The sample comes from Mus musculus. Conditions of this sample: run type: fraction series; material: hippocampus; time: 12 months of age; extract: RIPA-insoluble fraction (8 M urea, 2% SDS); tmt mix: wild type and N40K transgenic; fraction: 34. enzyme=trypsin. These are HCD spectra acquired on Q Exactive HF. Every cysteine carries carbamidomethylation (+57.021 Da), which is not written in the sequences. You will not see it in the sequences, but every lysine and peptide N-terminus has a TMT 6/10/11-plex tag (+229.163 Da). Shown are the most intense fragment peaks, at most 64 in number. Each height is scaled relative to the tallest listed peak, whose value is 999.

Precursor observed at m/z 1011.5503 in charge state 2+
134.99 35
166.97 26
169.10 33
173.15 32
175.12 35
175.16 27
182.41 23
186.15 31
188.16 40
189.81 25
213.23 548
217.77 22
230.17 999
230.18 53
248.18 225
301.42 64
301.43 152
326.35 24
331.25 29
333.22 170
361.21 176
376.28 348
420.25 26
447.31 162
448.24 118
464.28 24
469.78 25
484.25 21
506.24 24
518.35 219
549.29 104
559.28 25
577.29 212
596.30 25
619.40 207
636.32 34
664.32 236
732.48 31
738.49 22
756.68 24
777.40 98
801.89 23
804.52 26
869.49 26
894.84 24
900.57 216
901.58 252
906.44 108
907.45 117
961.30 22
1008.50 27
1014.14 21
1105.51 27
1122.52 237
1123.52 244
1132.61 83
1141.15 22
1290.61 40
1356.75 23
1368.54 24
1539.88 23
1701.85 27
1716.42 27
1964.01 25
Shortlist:
* MSESLETDPAITAAK: 99%
PTMs: only the fixed ones | Elemental formula: C81[13C]8H150N18[15N]2O30S | Theoretical neutral mass: 2021.0757 Da | Error: +5.1 ppm | Intensity explained: 65% | Protein match: Ras-related protein Rab-3C (Rab3c, P62823) | Measured neutral mass: 2021.086 Da | Residues the ladder does not order: T7-D8, P9-A10
Annotation:
- y1, 376.28
- y2, 447.31
- y3, 518.35
- y4, 619.40
- y5, 732.48
- y7, 900.57
- b1, 361.21
- b2, 448.24
- b3, 577.29
- b4, 664.32
- b5, 777.40
- b6, 906.44
- b8, 1122.52
- b10, 1290.61
- b3-H2O, 559.28
- a1, 333.22
- a2, 420.25
- a3, 549.29
- a4, 636.32
- int PA, 169.10
- whole tag, 230.17
- b6 isotope, 907.45
- b8 isotope, 1123.52